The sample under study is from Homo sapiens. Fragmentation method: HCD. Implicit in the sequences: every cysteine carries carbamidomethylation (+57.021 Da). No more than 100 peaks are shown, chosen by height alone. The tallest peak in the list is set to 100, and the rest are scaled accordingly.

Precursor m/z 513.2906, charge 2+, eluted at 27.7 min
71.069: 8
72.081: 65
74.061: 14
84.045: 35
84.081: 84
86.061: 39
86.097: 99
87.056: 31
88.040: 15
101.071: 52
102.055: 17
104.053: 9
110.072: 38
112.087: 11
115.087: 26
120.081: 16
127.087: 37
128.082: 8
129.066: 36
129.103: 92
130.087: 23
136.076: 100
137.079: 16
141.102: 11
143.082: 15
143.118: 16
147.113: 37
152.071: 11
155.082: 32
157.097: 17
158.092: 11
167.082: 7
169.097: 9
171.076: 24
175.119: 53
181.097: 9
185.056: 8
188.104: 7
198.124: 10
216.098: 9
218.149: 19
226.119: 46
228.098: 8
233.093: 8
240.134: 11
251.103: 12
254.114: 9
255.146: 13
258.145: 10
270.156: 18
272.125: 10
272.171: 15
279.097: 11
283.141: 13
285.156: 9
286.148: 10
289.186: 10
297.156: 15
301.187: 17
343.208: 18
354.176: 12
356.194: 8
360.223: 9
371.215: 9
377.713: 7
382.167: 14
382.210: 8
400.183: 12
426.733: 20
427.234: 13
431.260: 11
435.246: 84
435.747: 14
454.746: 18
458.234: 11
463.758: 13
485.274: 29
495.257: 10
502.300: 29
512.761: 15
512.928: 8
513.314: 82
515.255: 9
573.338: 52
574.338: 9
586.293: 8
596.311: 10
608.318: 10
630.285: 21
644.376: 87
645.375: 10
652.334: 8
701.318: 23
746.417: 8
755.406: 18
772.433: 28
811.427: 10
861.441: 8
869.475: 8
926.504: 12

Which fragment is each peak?
m/z 147.113: y1 +K
m/z 218.149: y2 +A
m/z 289.186: y3 +A
m/z 360.223: y4 +A
m/z 431.260: y5 +A
m/z 502.300: y6 +A
m/z 573.338: y7 +A
m/z 644.376: y8 +A
m/z 772.433: y9 +Q
m/z 869.475: y10 +P
m/z 435.246: y10(2+)
m/z 926.504: y11 +G
m/z 463.758: y11(2+)
m/z 157.097: b2 +VG
m/z 382.210: b4 +PQ
m/z 130.087: y1-NH3
m/z 485.274: y6-NH3
m/z 755.406: y9-NH3
m/z 426.733: y10-NH3(2+)
m/z 129.103: a2
m/z 283.141: internal-GPQ
m/z 285.156: internal-AAAA
m/z 297.156: internal-PQA
m/z 354.176: internal-GPQA
m/z 72.081: immonium V
m/z 84.045: immonium Q-NH3
m/z 84.081: immonium K-NH3
m/z 101.071: immonium Q
m/z 427.234: y10-NH3(2+)+i
m/z 435.747: y10(2+)+i
m/z 574.338: y7+i
m/z 645.375: y8+i

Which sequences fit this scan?
VGPQAAAAAAAK
Est. probability: 99%

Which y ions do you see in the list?
y1, y2, y3, y4, y5, y6, y7, y8, y9, y10 and y11.

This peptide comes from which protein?
Elastin (ELN, P15502), residues 250 to 261.

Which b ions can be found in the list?
b2 and b4.

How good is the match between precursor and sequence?
The computed m/z is 513.2905; the error is therefore +0.1 ppm.